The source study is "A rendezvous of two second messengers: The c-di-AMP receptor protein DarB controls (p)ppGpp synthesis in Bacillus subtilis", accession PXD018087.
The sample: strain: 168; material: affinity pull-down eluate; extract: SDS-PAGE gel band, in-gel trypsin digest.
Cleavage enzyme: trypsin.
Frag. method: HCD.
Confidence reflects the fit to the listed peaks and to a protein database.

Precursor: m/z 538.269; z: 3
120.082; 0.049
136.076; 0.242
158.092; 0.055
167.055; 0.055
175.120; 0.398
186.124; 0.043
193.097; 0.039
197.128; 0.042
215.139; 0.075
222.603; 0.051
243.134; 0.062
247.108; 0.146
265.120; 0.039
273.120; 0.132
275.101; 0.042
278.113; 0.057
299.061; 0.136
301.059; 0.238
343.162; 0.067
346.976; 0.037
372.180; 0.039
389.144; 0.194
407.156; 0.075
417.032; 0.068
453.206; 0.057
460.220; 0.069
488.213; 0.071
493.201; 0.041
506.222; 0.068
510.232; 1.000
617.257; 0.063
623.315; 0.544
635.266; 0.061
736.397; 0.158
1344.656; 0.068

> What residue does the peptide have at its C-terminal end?
The residue is arginine (R).

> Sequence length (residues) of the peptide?
Peptide length = 13 residues.

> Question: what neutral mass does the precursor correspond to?
1611.785 Da, calculated as (m/z − 1.00728) × 3.

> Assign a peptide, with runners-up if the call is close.
EYNVEIEILGYDR (prob. 99%)

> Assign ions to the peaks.
y1 175.120, y3 453.206, y4 510.232, y5 623.315, y6 736.397, b3 407.156, b4 506.222, b5 635.266, y1-NH3 158.092, y2-NH3 273.120, y4-NH3 493.201, y4-NH3++ 247.108, b2-H2O 275.101, b3-H2O 389.144, b4-H2O 488.213, b5-H2O 617.257, a2 265.120, internal EI-CO 215.139, internal EI 243.134, internal YN 278.113, internal NVE 343.162, imm Y 136.076

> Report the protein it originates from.
GTP pyrophosphokinase (relA, O54408), residues 656 to 668.